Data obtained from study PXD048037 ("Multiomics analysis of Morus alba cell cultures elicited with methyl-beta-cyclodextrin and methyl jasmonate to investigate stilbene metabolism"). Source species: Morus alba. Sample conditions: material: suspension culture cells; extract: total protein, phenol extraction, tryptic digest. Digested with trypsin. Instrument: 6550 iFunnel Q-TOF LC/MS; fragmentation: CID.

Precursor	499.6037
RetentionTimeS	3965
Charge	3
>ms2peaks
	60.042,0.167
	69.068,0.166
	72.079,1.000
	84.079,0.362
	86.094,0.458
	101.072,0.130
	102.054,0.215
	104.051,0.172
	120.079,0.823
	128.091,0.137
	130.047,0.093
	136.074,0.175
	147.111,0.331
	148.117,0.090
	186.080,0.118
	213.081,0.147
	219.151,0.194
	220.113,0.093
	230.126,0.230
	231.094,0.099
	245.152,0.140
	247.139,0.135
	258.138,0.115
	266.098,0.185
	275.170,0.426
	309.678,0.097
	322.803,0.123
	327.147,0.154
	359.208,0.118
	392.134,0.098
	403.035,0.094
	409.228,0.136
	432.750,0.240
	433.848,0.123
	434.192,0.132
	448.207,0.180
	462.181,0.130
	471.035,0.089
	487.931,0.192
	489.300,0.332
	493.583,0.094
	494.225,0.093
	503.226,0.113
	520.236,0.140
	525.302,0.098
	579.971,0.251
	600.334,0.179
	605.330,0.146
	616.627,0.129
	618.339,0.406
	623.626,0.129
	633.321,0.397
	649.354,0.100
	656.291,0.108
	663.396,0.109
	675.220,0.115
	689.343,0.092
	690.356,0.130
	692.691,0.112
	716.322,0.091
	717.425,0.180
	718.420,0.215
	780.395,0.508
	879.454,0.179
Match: KFEDIFVETLQK
Confidence: confident, 99%
Other possibilities: none
Chemical formula: C70H109N15O21
Calculated monoisotopic mass: 1495.7922 Da
Precursor mass error: -2.0 ppm
Matched intensity: 51%
Bond coverage: 7 of 11
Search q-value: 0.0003
Source protein: glycerophosphodiester phosphodiesterase (L484_007122, W9RZM5)
Location: 219-230
Measured neutral mass: 1495.789 Da
Order taken from the database: K1-D4, T9-L10
Peak identities:
m/z 72.08: imm. V
m/z 120.08: imm. F
m/z 780.40: b6
m/z 86.09: imm. L/I
m/z 275.17: y2
m/z 618.34: y5
m/z 633.32: b5
m/z 489.30: y4
m/z 147.11: y1
m/z 432.75: y7 2+
m/z 102.05: imm. E
m/z 717.43: y6
m/z 600.33: y5-H2O
m/z 879.45: b7
m/z 245.15: y4 2+
m/z 520.24: b4
m/z 359.21: y6 2+
m/z 258.14: y2-NH3
m/z 231.09: int. ET
m/z 309.68: y5 2+